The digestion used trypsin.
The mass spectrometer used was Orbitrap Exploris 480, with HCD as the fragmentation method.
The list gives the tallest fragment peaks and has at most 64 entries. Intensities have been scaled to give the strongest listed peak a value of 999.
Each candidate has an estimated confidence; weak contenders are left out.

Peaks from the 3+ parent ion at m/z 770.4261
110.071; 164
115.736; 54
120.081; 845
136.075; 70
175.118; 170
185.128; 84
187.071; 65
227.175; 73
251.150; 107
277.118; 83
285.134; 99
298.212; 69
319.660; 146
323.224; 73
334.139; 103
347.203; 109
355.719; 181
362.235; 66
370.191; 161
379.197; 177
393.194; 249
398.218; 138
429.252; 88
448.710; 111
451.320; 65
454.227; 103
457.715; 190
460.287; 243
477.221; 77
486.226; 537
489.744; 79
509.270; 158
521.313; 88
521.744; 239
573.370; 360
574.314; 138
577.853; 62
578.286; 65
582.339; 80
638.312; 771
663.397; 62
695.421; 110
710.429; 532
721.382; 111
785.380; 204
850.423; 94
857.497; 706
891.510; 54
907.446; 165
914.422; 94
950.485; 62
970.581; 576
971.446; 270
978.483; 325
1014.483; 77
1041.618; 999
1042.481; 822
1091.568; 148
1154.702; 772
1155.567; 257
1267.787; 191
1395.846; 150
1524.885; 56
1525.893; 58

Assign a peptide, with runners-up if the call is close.
[TMTpro]-GM[Oxidation]EFEGAIIALFHLLATR (prob. 99%)

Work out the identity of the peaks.
110.071 (imm(H)); 120.081 (imm(F)); 175.118 (y1); 185.128 (AI internal); 187.071 (EG internal); 227.175 (II internal); 251.150 (HL internal); 277.118 (EF internal); 285.134 (FH internal); 298.212 (AII internal); 334.139 (FEG internal); 347.203 (y3); 355.719 (y6++); 362.235 (b1); 398.218 (LFH internal); 429.252 (y7++); 460.287 (y4); 509.270 (b2); 521.313 (y9++); 573.370 (y5); 574.314 (b3-CH4SO); 577.853 (y10++); 638.312 (b3); 710.429 (y6); 721.382 (b4-CH4SO); 785.380 (b4); 850.423 (b5-CH4SO); 857.497 (y7); 907.446 (b6-CH4SO); 914.422 (b5); 970.581 (y8); 971.446 (b6); 978.483 (b7-CH4SO); 1014.483 (a7); 1041.618 (y9); 1042.481 (b7); 1091.568 (b8-CH4SO); 1154.702 (y10); 1155.567 (b8); 1267.787 (y11); 1395.846 (y13); 1524.885 (y14); 1525.893 (y14 isotope)

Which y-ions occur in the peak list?
y1, y3, y4, y5, y6, y7, y8, y9, y10, y11, y13 and y14.

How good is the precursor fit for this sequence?
Theory gives m/z 770.4264; the error is then -0.4 ppm.